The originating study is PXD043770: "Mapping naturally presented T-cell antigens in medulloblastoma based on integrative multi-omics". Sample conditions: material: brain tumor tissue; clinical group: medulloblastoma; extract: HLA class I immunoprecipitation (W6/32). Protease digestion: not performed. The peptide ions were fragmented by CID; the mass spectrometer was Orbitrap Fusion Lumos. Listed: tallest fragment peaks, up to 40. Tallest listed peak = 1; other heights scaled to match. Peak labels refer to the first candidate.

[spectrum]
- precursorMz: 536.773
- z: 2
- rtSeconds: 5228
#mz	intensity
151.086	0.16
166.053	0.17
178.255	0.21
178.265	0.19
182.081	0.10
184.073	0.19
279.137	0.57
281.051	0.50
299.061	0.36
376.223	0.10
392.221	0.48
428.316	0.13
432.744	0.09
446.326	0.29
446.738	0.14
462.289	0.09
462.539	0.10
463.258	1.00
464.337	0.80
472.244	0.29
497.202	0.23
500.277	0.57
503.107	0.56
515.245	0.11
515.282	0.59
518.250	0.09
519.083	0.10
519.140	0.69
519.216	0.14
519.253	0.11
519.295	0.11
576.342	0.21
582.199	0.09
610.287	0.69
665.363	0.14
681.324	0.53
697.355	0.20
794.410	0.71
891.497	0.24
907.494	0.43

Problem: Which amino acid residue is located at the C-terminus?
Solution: That is methionine (M).

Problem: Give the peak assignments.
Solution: 166.053 (y1), 279.137 (y2), 392.221 (y3), 463.258 (y4), 576.342 (y5), 497.202 (b4), 610.287 (b5), 681.324 (b6), 794.410 (b7), 907.494 (b8)

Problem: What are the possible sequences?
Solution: YFGEIALLM(+15.99) - 0.99

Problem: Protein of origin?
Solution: cAMP-dependent protein kinase type I-alpha regulatory subunit (PRKAR1A, P10644), residues 323 to 331.

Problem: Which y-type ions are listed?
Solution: y1, y2, y3, y4 and y5.

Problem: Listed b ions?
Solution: b4, b5, b6, b7 and b8.